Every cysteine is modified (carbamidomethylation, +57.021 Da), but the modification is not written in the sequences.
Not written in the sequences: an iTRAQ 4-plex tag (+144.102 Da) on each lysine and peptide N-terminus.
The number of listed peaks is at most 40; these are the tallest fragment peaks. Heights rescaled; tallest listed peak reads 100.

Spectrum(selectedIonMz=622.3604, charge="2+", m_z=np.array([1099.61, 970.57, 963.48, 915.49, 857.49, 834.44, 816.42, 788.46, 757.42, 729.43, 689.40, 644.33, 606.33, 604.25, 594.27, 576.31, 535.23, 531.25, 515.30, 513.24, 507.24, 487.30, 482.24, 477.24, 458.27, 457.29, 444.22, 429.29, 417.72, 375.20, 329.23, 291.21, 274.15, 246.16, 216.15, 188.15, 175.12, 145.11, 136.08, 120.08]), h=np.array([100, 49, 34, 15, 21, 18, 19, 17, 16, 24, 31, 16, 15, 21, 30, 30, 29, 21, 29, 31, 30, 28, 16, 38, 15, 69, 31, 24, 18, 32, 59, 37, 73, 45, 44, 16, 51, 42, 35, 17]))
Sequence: ELQLEQLAR (0.85) or ALVEEALAQR (0.10)
Different peptides fit this precursor.
PTMs: only the fixed ones; Calculated mass: 1242.7054 Da; Error: +0.7 ppm; Cleavages seen: 6 of 8; Residues the ladder does not order: L4-E5, Q6-L7
Labelled peaks under the best match: 145.11 (tag ion), 175.12 (y1), 246.16 (y2), 274.15 (b1), 487.30 (y4), 515.30 (b3), 729.43 (y6), 757.42 (b5), 857.49 (y7), 970.57 (y8)

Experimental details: The sample originates from Mus musculus. Experimental condition: material: sperm; itraq mix: Cmtm4 knockout and wild type. Cleavage enzyme: trypsin. These spectra were measured on Q Exactive.